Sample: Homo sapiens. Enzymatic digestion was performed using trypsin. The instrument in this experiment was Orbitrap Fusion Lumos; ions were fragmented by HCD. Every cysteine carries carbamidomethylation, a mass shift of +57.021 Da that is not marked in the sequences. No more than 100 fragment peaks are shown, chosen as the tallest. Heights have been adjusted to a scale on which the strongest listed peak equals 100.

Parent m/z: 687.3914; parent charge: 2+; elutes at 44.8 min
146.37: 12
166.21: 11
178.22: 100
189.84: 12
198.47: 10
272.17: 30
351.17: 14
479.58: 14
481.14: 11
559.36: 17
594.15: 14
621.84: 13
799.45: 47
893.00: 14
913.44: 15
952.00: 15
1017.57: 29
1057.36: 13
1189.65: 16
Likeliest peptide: IATASEK[GG]GTLIR - 90%
Molecular formula: C58H104N18O20; Organism: Homo sapiens; Neutral mass: 1372.768 Da
Assigned peaks: 559.36 is y5; 621.84 is y11-18^2+; 1017.57 is y8; 1189.65 is y10